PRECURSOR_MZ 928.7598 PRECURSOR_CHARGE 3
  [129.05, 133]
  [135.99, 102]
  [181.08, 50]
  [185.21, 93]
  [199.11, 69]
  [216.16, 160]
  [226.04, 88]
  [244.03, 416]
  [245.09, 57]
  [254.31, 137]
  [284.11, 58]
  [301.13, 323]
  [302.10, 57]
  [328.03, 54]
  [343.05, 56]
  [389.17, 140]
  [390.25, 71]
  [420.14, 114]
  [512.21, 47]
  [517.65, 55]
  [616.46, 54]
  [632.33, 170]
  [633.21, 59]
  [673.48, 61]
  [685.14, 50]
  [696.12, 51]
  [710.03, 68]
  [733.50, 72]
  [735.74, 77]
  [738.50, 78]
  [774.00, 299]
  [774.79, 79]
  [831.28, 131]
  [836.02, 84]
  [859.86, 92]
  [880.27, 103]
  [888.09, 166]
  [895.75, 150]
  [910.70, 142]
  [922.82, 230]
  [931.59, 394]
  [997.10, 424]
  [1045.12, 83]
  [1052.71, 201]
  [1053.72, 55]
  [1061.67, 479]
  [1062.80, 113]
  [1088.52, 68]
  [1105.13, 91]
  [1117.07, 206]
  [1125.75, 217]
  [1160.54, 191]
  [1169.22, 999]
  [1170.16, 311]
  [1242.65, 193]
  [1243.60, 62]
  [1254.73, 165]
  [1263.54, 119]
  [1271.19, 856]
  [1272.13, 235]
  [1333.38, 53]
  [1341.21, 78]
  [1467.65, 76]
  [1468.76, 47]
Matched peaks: 1169.22: y19 2+, 1271.19: y21 2+, 1061.67: y17 2+, 997.10: y16 2+, 244.03: b2, 931.59: y15 2+, 301.13: b3, 774.00: y12 2+, 1125.75: y18 2+, 1052.71: y17-H2O 2+, 1242.65: y20 2+, 632.33: y5, 888.09: y14 2+, 216.16: a2 or y2-H2O, 129.05: y1-H2O, 831.28: y13 2+, 420.14: a4, 880.27: b22 3+, 226.04: b2-H2O, 633.21: y5 13C, 284.11: b3-NH3, 616.46: y10 2+
Best candidate: NEGFSQEMSLDEWRSLQDQNRSK
Match confidence: 99%
Chemical formula: C115H178N36O43S; Monoisotopic mass: 2783.2569 Da; Error: +0.2 ppm; Bonds covered: 13 of 22; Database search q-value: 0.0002; Neutral mass: 2783.258 Da

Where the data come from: The sample under study is from Xenopus laevis. Experimental condition: material: egg extract; extract: biotinylated H3.3 N-terminal tail peptide pull-down, streptavidin beads. Proteolytic enzyme: trypsin. MS/MS on Orbitrap Fusion, fragmentation by HCD. Fragment tolerance: 0.5 m/z.